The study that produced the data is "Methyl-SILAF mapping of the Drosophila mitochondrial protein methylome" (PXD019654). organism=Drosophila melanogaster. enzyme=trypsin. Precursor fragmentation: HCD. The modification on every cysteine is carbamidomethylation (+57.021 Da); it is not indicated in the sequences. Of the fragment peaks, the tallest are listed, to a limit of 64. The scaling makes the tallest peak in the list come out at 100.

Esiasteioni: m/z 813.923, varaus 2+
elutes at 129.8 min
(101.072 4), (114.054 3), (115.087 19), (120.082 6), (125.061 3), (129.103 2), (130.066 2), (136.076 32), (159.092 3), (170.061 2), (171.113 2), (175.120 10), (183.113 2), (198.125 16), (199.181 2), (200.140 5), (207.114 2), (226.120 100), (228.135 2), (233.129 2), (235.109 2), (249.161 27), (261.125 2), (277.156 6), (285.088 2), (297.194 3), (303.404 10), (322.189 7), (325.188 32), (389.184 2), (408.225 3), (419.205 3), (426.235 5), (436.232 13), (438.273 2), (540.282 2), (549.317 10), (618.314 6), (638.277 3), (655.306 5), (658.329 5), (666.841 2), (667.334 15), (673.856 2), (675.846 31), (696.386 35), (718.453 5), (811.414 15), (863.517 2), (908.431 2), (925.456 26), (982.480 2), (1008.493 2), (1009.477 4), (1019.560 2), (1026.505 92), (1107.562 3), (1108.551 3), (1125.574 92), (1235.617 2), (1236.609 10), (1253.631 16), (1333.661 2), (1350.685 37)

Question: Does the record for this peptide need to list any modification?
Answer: No modification to report.

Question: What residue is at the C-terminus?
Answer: Arginine, written R.

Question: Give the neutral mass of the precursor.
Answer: First m/z − 1.00728, then × 2: 1625.831 Da.

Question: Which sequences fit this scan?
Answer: LYPQVTNDFLNFR, firm, 99%

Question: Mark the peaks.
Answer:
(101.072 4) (immonium Q), (114.054 3) (none), (115.087 19) (none), (120.082 6) (immonium F), (125.061 3) (none), (129.103 2) (none), (130.066 2) (none), (136.076 32) (immonium Y), (159.092 3) (none), (170.061 2) (none), (171.113 2) (none), (175.120 10) (y1+), (183.113 2) (none), (198.125 16) (internal PQ-CO), (199.181 2) (none), (200.140 5) (internal QV-CO), (207.114 2) (none), (226.120 100) (internal PQ), (228.135 2) (internal QV), (233.129 2) (internal YP-CO), (235.109 2) (none), (249.161 27) (a2+), (261.125 2) (internal YP), (277.156 6) (b2+), (285.088 2) (none), (297.194 3) (none), (303.404 10) (none), (322.189 7) (y2+), (325.188 32) (internal PQV), (389.184 2) (internal YPQ), (408.225 3) (none), (419.205 3) (y3-NH3+), (426.235 5) (internal PQVT), (436.232 13) (y3+), (438.273 2) (none), (540.282 2) (internal PQVTN), (549.317 10) (y4+), (618.314 6) (y10-H2O++), (638.277 3) (none), (655.306 5) (internal PQVTND), (658.329 5) (none), (666.841 2) (y11-H2O++), (667.334 15) (y11-NH3++), (673.856 2) (none), (675.846 31) (y11++), (696.386 35) (y5+), (718.453 5) (none), (811.414 15) (y6+), (863.517 2) (none), (908.431 2) (y7-NH3+), (925.456 26) (y7+), (982.480 2) (none), (1008.493 2) (y8-H2O+), (1009.477 4) (y8-NH3+), (1019.560 2) (none), (1026.505 92) (y8+), (1107.562 3) (y9-H2O+), (1108.551 3) (y9-NH3+), (1125.574 92) (y9+), (1235.617 2) (y10-H2O+), (1236.609 10) (y10-NH3+), (1253.631 16) (y10+), (1333.661 2) (y11-NH3+), (1350.685 37) (y11+)

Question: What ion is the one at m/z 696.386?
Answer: m/z 696.386 is identified as y5+, representing the last 5 residues (FLNFR), charge 1+.